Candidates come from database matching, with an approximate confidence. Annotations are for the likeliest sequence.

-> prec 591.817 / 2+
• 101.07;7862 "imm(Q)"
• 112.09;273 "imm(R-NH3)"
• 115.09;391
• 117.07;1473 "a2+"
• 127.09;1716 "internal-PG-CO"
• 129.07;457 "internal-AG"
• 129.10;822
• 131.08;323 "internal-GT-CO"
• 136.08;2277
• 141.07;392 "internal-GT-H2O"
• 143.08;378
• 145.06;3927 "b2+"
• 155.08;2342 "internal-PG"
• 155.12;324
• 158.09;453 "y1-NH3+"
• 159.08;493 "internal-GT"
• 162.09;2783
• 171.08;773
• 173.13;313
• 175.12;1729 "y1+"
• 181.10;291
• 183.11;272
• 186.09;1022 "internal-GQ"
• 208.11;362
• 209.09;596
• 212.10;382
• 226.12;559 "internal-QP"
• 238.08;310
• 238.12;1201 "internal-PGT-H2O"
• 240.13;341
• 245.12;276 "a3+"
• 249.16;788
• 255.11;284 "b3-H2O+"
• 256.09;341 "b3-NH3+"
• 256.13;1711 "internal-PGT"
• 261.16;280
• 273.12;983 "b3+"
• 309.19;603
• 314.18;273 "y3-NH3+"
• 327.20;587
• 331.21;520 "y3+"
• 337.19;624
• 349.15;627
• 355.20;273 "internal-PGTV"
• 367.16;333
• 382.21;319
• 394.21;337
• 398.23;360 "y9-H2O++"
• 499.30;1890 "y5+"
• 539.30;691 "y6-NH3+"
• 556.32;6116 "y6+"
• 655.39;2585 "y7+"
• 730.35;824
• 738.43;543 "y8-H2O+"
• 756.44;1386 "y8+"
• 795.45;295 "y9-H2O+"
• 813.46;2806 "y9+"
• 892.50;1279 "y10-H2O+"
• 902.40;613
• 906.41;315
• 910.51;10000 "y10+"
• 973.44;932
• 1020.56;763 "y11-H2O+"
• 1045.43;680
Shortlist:
  SGQPGTVGPAGVR - almost certain, 99%
Modified residues: none
Formula: C49H83N17O17
Monoisotopic mass: 1181.6153 Da
Matched intensity: 76%
Bonds covered: 9 of 12
Protein match: Collagen type I alpha 2 chain (COL1A2, F6RTI8)
Species: Equus caballus
Order not shown by the fragments: S1-G2, P9-A10, G11-V12

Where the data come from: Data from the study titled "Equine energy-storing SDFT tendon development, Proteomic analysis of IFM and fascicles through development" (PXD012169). The origin of the sample is Equus caballus. Recorded for this sample: material: superficial digital flexor tendon interfascicular matrix; time: foetus (6-9 months gestation). The proteins had been digested by trypsin. Mass spectrometer: Q Exactive.